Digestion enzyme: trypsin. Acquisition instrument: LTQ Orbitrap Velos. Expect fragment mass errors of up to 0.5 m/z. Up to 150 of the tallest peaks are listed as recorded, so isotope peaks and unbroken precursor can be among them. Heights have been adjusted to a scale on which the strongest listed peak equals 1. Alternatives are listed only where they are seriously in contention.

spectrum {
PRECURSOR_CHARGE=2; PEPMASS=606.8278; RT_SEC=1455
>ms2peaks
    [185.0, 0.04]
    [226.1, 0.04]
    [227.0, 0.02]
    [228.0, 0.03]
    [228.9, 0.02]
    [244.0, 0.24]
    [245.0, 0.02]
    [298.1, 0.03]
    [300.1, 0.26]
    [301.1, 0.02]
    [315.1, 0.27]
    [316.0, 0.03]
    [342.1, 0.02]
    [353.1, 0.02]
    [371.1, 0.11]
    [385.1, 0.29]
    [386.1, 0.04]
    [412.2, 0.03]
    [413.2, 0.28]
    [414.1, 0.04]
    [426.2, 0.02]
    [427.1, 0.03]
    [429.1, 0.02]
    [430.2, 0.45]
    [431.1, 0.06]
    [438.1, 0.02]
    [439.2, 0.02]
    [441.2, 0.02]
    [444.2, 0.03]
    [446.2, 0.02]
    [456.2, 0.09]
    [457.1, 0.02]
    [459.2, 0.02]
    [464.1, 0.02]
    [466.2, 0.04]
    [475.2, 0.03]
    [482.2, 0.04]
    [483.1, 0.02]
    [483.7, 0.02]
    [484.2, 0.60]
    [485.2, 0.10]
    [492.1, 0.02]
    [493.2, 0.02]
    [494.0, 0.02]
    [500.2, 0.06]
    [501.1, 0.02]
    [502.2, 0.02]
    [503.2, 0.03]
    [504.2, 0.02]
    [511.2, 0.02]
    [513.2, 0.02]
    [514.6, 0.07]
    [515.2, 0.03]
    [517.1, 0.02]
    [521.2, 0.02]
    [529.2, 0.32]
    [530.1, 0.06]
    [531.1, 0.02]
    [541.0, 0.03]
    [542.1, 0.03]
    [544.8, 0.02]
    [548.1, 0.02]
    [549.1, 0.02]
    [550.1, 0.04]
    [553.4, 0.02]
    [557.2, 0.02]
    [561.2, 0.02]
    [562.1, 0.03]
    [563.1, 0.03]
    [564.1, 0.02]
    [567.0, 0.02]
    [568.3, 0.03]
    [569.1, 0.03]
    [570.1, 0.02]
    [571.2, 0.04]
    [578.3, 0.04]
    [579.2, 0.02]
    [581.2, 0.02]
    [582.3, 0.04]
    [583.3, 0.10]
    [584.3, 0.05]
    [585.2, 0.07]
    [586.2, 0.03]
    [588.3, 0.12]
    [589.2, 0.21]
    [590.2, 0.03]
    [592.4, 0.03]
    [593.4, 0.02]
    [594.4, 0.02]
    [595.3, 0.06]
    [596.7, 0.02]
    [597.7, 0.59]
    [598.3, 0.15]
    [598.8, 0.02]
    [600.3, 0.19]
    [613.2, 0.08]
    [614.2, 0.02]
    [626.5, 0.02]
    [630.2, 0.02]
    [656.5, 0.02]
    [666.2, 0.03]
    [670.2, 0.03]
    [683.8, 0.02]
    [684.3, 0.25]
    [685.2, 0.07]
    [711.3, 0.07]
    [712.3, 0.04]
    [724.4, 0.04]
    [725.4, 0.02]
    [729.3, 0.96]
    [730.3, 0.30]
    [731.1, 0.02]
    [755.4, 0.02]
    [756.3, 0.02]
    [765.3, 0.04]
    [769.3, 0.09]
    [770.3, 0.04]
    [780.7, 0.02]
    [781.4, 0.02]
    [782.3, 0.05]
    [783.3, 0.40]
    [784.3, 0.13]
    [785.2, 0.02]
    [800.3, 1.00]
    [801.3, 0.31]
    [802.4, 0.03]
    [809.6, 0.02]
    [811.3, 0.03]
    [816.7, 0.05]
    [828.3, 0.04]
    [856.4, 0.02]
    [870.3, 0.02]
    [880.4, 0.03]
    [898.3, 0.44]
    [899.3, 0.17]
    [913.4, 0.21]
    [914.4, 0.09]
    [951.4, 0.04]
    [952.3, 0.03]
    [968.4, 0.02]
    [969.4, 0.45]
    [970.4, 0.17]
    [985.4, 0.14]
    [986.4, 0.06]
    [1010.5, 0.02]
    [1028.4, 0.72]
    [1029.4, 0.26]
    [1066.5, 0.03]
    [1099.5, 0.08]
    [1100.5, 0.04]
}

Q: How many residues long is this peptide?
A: Residues: 12.

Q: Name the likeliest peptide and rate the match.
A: IADLAEAVDAPK (99%)

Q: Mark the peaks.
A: 185.0 = b2+ | 226.1 = y2-H2O+ | 244.0 = y2+ | 298.1 = y3-NH3+ | 300.1 = b3+ | 315.1 = y3+ | 385.1 = a4+ | 412.2 = y4-H2O+ | 413.2 = b4+ | 414.1 = b4+ isotope | 430.2 = y4+ | 431.1 = y4+ isotope | 456.2 = a5+ | 466.2 = b5-H2O+ | 484.2 = b5+ | 485.2 = b5+ isotope | 529.2 = y5+ | 530.1 = y5+ isotope | 582.3 = y6-H2O+ | 583.3 = y6-NH3+ | 584.3 = y6-NH3+ isotope | 595.3 = b6-H2O+ | 597.7 = precursor-H2O++ | 600.3 = y6+ | 613.2 = b6+ | 614.2 = b6+ isotope | 684.3 = b7+ | 685.2 = b7+ isotope | 711.3 = y7-H2O+ | 729.3 = y7+ | 730.3 = y7+ isotope | 765.3 = b8-H2O+ | 782.3 = y8-H2O+ | 783.3 = b8+ | 784.3 = b8+ isotope | 800.3 = y8+ | 801.3 = y8+ isotope | 880.4 = b9-H2O+ | 898.3 = b9+ | 899.3 = b9+ isotope | 913.4 = y9+ | 914.4 = y9+ isotope | 951.4 = b10-H2O+ | 952.3 = b10-H2O+ isotope | 969.4 = b10+ | 970.4 = b10+ isotope | 1028.4 = y10+ | 1029.4 = y10+ isotope | 1066.5 = b11+ | 1099.5 = y11+ | 1100.5 = y11+ isotope

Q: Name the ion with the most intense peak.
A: The m/z 800.3 peak is y8+, meaning the last 8 residues (AEAVDAPK), charge 1+.

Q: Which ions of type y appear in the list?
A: y2, y3, y4, y5, y6, y7, y8, y9, y10 and y11.